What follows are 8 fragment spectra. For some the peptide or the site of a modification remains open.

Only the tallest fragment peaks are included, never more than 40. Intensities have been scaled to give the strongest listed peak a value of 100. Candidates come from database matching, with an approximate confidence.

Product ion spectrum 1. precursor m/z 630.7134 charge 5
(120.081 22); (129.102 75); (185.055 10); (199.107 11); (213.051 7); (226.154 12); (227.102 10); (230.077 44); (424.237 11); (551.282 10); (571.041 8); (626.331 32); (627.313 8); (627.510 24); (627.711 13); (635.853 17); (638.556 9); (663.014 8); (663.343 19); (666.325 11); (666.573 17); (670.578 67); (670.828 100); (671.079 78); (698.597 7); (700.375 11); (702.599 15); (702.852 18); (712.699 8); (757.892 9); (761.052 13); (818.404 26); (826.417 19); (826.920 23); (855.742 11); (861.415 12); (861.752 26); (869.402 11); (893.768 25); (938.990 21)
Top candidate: DNLKPEGDFEQPKHDEWRPAERVTQK
Conf.: high
Molecular formula: C137H209N41O45; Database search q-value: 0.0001; Protein's organism: Trichoplusia ni; Order not fixed by the main ion series: D1-N2, L3-K4, E6-D8, F9-Q11, P12-K13, W17-K26
Fragment assignments:
(120.081 22) "immonium F"; (129.102 75) "y1-H2O"; (185.055 10) "none"; (199.107 11) "none"; (213.051 7) "b2-NH3"; (226.154 12) "none"; (227.102 10) "none"; (230.077 44) "b2"; (424.237 11) "y10^3"; (551.282 10) "y13^3"; (571.041 8) "none"; (626.331 32) "y15^3"; (627.313 8) "precursor-NH3^5"; (627.510 24) "precursor-NH3^5 isotope"; (627.711 13) "precursor-NH3^5 2nd isotope"; (635.853 17) "y10^2"; (638.556 9) "none"; (663.014 8) "none"; (663.343 19) "none"; (666.325 11) "none"; (666.573 17) "none"; (670.578 67) "none"; (670.828 100) "none"; (671.079 78) "none"; (698.597 7) "none"; (700.375 11) "y11^2"; (702.599 15) "none"; (702.852 18) "none"; (712.699 8) "none"; (757.892 9) "y12^2"; (761.052 13) "y18^3"; (818.404 26) "none"; (826.417 19) "y13^2"; (826.920 23) "y13^2 isotope"; (855.742 11) "none"; (861.415 12) "y21^3"; (861.752 26) "y21^3 isotope"; (869.402 11) "b8"; (893.768 25) "y22^3"; (938.990 21) "y15^2"

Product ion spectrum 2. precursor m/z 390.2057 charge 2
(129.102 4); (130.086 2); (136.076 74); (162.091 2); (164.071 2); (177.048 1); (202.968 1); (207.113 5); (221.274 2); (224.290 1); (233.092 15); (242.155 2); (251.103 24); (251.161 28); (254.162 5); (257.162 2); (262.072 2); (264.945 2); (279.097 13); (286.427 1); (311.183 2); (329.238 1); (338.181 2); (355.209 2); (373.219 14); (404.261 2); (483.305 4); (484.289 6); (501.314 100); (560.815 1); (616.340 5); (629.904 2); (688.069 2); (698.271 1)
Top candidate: YDIAAAR
Conf.: low
Fragment assignments:
(129.102 4) "none"; (130.086 2) "none"; (136.076 74) "immonium Y"; (162.091 2) "none"; (164.071 2) "none"; (177.048 1) "none"; (202.968 1) "none"; (207.113 5) "none"; (221.274 2) "none"; (224.290 1) "none"; (233.092 15) "none"; (242.155 2) "none"; (251.103 24) "a2"; (251.161 28) "y5^2"; (254.162 5) "none"; (257.162 2) "none"; (262.072 2) "none"; (264.945 2) "none"; (279.097 13) "b2"; (286.427 1) "none"; (311.183 2) "none"; (329.238 1) "none"; (338.181 2) "none"; (355.209 2) "none"; (373.219 14) "none"; (404.261 2) "none"; (483.305 4) "none"; (484.289 6) "y5-NH3"; (501.314 100) "y5"; (560.815 1) "none"; (616.340 5) "y6"; (629.904 2) "none"; (688.069 2) "none"; (698.271 1) "none"

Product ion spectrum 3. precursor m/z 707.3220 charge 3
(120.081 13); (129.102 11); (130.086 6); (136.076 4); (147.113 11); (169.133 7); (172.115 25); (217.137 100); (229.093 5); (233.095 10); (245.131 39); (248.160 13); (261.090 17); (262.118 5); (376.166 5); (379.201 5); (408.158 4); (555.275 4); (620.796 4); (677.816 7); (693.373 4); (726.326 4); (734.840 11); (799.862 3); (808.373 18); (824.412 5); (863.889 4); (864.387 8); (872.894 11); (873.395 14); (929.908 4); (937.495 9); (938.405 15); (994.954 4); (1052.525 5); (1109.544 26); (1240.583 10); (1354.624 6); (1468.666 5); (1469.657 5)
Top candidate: MLMEFNNMGDLMRSAMTK
Conf.: very high
Molecular formula: C87H146N24O27S5; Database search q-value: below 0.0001; Protein's organism: Trichoplusia ni; Order not fixed by the main ion series: R13-A15
Fragment assignments:
(120.081 13) "immonium F"; (129.102 11) "y1-H2O"; (130.086 6) "y1-NH3"; (136.076 4) "none"; (147.113 11) "y1"; (169.133 7) "none"; (172.115 25) "none"; (217.137 100) "a2"; (229.093 5) "internal NN"; (233.095 10) "internal MT"; (245.131 39) "b2"; (248.160 13) "y2"; (261.090 17) "internal ME"; (262.118 5) "internal FN"; (376.166 5) "none"; (379.201 5) "y3"; (408.158 4) "internal MEF"; (555.275 4) "y10^2"; (620.796 4) "y11^2"; (677.816 7) "y12^2"; (693.373 4) "y6"; (726.326 4) "y13-NH3^2"; (734.840 11) "y13^2"; (799.862 3) "y14-NH3^2"; (808.373 18) "y14^2"; (824.412 5) "y7"; (863.889 4) "y15-H2O^2"; (864.387 8) "y15-NH3^2"; (872.894 11) "y15^2"; (873.395 14) "y15^2 isotope"; (929.908 4) "y16-NH3^2"; (937.495 9) "y8"; (938.405 15) "y16^2"; (994.954 4) "y17^2"; (1052.525 5) "y9"; (1109.544 26) "y10"; (1240.583 10) "y11"; (1354.624 6) "y12"; (1468.666 5) "y13"; (1469.657 5) "none"

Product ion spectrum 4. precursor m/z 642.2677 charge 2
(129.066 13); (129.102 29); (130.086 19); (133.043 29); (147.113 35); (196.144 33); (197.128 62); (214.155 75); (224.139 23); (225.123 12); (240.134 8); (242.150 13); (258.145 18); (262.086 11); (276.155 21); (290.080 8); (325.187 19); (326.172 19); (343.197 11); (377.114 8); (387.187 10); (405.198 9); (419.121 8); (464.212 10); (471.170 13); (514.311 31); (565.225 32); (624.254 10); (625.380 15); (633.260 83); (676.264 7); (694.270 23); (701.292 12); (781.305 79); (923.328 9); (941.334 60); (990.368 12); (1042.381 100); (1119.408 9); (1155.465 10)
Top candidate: QLTC(+57.02)SEC(+57.02)EEK
Conf.: very high
Molecular formula: C49H82N14O22S2; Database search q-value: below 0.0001; Protein's organism: Trichoplusia ni; Order not fixed by the main ion series: none
Fragment assignments:
(129.066 13) "none"; (129.102 29) "y1-H2O"; (130.086 19) "y1-NH3"; (133.043 29) "immonium C(cam)"; (147.113 35) "y1"; (196.144 33) "none"; (197.128 62) "none"; (214.155 75) "a2"; (224.139 23) "b2-H2O"; (225.123 12) "b2-NH3"; (240.134 8) "none"; (242.150 13) "b2"; (258.145 18) "y2-H2O"; (262.086 11) "internal TC(+57.02)"; (276.155 21) "y2"; (290.080 8) "internal EC(+57.02)"; (325.187 19) "b3-H2O"; (326.172 19) "b3-NH3"; (343.197 11) "b3"; (377.114 8) "internal C(+57.02)SE"; (387.187 10) "y3-H2O"; (405.198 9) "y3"; (419.121 8) "internal EC(+57.02)E"; (464.212 10) "none"; (471.170 13) "y7^2"; (514.311 31) "none"; (565.225 32) "y4"; (624.254 10) "none"; (625.380 15) "none"; (633.260 83) "precursor-H2O^2"; (676.264 7) "y5-H2O"; (694.270 23) "y5"; (701.292 12) "b6-H2O"; (781.305 79) "y6"; (923.328 9) "y7-H2O"; (941.334 60) "y7"; (990.368 12) "b8-H2O"; (1042.381 100) "y8"; (1119.408 9) "b9-H2O"; (1155.465 10) "y9"

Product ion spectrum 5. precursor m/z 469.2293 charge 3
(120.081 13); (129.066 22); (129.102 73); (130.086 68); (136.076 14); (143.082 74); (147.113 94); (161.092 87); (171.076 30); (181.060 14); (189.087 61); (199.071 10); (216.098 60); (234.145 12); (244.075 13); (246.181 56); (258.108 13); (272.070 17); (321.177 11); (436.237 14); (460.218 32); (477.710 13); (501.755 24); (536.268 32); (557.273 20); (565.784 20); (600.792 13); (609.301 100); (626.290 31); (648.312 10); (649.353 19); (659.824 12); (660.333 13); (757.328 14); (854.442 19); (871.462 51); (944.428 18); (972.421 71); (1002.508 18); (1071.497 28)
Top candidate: STSQMPRENEVK
Conf.: very high
Molecular formula: C56H96N18O22S; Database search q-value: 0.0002; Protein's organism: Trichoplusia ni; Order not fixed by the main ion series: P6-E10
Fragment assignments:
(120.081 13) "none"; (129.066 22) "none"; (129.102 73) "y1-H2O"; (130.086 68) "y1-NH3"; (136.076 14) "none"; (143.082 74) "none"; (147.113 94) "y1"; (161.092 87) "a2"; (171.076 30) "b2-H2O"; (181.060 14) "none"; (189.087 61) "b2"; (199.071 10) "none"; (216.098 60) "internal SQ"; (234.145 12) "none"; (244.075 13) "none"; (246.181 56) "y2"; (258.108 13) "b3-H2O"; (272.070 17) "none"; (321.177 11) "none"; (436.237 14) "y7^2"; (460.218 32) "none"; (477.710 13) "none"; (501.755 24) "y8^2"; (536.268 32) "none"; (557.273 20) "y9-NH3^2"; (565.784 20) "y9^2"; (600.792 13) "y10-NH3^2"; (609.301 100) "y10^2"; (626.290 31) "internal PRENE"; (648.312 10) "none"; (649.353 19) "none"; (659.824 12) "y11^2"; (660.333 13) "none"; (757.328 14) "none"; (854.442 19) "y7-NH3"; (871.462 51) "y7"; (944.428 18) "none"; (972.421 71) "none"; (1002.508 18) "y8"; (1071.497 28) "none"

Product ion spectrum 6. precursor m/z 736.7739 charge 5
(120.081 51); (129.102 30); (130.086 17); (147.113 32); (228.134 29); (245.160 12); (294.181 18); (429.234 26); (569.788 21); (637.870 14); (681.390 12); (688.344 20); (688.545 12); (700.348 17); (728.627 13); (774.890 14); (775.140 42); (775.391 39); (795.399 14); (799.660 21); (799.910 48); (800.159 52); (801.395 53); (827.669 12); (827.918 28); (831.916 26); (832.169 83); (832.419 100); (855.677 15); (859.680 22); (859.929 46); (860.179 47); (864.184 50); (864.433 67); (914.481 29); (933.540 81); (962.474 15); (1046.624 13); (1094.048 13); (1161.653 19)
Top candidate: GGLQEVADQLELRRVGPQHQAGSDSHLTGMAFFK
Conf.: low
Fragment assignments:
(120.081 51) "immonium F"; (129.102 30) "y1-H2O"; (130.086 17) "y1-NH3"; (147.113 32) "y1"; (228.134 29) "b3"; (245.160 12) "none"; (294.181 18) "y2"; (429.234 26) "none"; (569.788 21) "y10^2"; (637.870 14) "none"; (681.390 12) "none"; (688.344 20) "none"; (688.545 12) "none"; (700.348 17) "y6"; (728.627 13) "none"; (774.890 14) "none"; (775.140 42) "none"; (775.391 39) "none"; (795.399 14) "none"; (799.660 21) "none"; (799.910 48) "none"; (800.159 52) "none"; (801.395 53) "y7"; (827.669 12) "none"; (827.918 28) "none"; (831.916 26) "none"; (832.169 83) "none"; (832.419 100) "none"; (855.677 15) "none"; (859.680 22) "none"; (859.929 46) "none"; (860.179 47) "none"; (864.184 50) "none"; (864.433 67) "none"; (914.481 29) "y8"; (933.540 81) "none"; (962.474 15) "none"; (1046.624 13) "none"; (1094.048 13) "none"; (1161.653 19) "none"

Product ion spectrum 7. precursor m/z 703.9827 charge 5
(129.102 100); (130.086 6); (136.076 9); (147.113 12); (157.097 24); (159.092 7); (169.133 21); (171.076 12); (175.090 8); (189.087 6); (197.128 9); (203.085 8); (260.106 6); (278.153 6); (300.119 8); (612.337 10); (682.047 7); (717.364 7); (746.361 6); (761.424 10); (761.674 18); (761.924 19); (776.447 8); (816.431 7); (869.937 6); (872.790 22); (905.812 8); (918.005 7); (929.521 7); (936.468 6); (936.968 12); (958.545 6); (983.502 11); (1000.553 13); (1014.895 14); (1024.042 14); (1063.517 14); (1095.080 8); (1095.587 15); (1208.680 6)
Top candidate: GVSTEPFLRQIVAAPDARLTQHQALVLYYMK
Conf.: high
Molecular formula: C160H255N43O44S; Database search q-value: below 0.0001; Protein's organism: Trichoplusia ni; Order not fixed by the main ion series: G1-V2, S3-E5, P6-V12, P15-D16, A17-Q23, L27-Y29
Fragment assignments:
(129.102 100) "a2"; (130.086 6) "y1-NH3"; (136.076 9) "immonium Y"; (147.113 12) "y1"; (157.097 24) "b2"; (159.092 7) "none"; (169.133 21) "none"; (171.076 12) "internal ST-H2O"; (175.090 8) "none"; (189.087 6) "internal ST"; (197.128 9) "none"; (203.085 8) "none"; (260.106 6) "none"; (278.153 6) "y2"; (300.119 8) "none"; (612.337 10) "y15^3"; (682.047 7) "none"; (717.364 7) "y5"; (746.361 6) "none"; (761.424 10) "none"; (761.674 18) "none"; (761.924 19) "none"; (776.447 8) "none"; (816.431 7) "y6"; (869.937 6) "none"; (872.790 22) "none"; (905.812 8) "none"; (918.005 7) "y15^2"; (929.521 7) "y7"; (936.468 6) "none"; (936.968 12) "none"; (958.545 6) "none"; (983.502 11) "none"; (1000.553 13) "y8"; (1014.895 14) "y26^3"; (1024.042 14) "y17^2"; (1063.517 14) "none"; (1095.080 8) "y19^2"; (1095.587 15) "y19^2 isotope"; (1208.680 6) "none"

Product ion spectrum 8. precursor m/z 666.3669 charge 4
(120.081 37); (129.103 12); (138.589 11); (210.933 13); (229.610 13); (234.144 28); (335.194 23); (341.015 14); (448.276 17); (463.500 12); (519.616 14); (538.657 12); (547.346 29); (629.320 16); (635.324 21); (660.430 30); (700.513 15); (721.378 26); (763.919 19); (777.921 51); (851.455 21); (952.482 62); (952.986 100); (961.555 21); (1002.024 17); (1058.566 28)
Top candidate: HSSRGLQQRMLFLFSDVLVITSK
Conf.: high
Molecular formula: C119H196N34O33S; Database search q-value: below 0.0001; Protein's organism: Trichoplusia ni; Order not fixed by the main ion series: H1-F12, S15-D16, S22-K23
Fragment assignments:
(120.081 37) "immonium F"; (129.103 12) "y1-H2O"; (138.589 11) "none"; (210.933 13) "none"; (229.610 13) "none"; (234.144 28) "y2"; (335.194 23) "y3"; (341.015 14) "none"; (448.276 17) "y4"; (463.500 12) "none"; (519.616 14) "none"; (538.657 12) "none"; (547.346 29) "y5"; (629.320 16) "none"; (635.324 21) "b16^3"; (660.430 30) "y6"; (700.513 15) "none"; (721.378 26) "b12^2"; (763.919 19) "none"; (777.921 51) "b13^2"; (851.455 21) "b14^2"; (952.482 62) "b16^2"; (952.986 100) "b16^2 isotope"; (961.555 21) "y9"; (1002.024 17) "b17^2"; (1058.566 28) "b18^2"

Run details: Material from Trichoplusia ni was analysed. Sample details: strain: High Five cells; material: purified recombinant human UBR4/KCMF1/CALM1 complex with copurified insect proteins; extract: HisTrap affinity and size-exclusion purification. Peptides were produced with trypsin as the protease. Measured on Orbitrap Exploris 480 (HCD).